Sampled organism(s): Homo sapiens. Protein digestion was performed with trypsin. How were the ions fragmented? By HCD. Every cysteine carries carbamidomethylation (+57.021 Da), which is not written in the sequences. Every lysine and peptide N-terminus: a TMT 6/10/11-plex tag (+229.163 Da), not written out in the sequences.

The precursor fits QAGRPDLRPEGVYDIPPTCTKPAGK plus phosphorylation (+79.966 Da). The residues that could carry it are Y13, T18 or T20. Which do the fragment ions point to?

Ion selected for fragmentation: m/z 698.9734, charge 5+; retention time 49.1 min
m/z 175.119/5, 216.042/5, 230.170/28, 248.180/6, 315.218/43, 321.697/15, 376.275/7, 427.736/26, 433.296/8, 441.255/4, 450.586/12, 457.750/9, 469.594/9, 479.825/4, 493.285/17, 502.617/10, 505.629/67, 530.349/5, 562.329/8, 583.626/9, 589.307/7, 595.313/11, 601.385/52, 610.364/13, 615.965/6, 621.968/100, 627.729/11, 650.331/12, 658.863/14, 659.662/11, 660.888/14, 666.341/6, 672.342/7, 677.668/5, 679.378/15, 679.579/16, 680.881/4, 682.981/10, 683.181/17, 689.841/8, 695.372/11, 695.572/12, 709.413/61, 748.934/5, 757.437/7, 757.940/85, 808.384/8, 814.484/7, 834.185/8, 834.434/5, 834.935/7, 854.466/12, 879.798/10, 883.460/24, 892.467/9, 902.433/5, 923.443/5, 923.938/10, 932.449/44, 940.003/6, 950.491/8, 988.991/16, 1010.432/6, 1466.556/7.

On the basis of y10+++ at 505.629, b14+++ at 621.968 and y10++ at 757.940, the site that fits is Y13, not T18. On the basis of y10+++ at 505.629, b14+++ at 621.968 and y10++ at 757.940, the site that fits is Y13, not T20. Y13 bears the modification, and the peptide is QAGRPDLRPEGVY[+79.9663]DIPPTCTKPAGK.

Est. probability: 99%
Identified fragments: 376.28 -> y1 +K; 433.30 -> y2 +G; 601.39 -> y4 +PA; 479.83 -> y5++ +K; 530.35 -> y6++ +T; 610.36 -> y7++ +C; 660.89 -> y8++ +T; 709.41 -> y9++ +P; 757.94 -> y10++ +P; 505.63 -> y10+++; 814.48 -> y11++ +I; 879.80 -> y19+++; 950.49 -> y21+++ +PD; 321.70 -> b4++; 854.47 -> b6 +PD; 427.74 -> b6++; 562.33 -> b8++ +LR; 450.59 -> b10+++ +PE; 469.59 -> b11+++ +G; 502.62 -> b12+++ +V; 583.63 -> b13+++ +Y[+79.9663]; 932.45 -> b14++ +D; 621.97 -> b14+++; 988.99 -> b15++ +I; 659.66 -> b15+++; 748.93 -> y10-H2O++; 923.44 -> b14-H2O++; 923.94 -> b14-NH3++; 679.38 -> p-H3PO4^5; 695.37 -> p-H2O^5; 695.57 -> p-NH3^5; 216.04 -> Imm-Y(ph); 230.17 -> intact tag; 679.58 -> p-H3PO4^5 M+1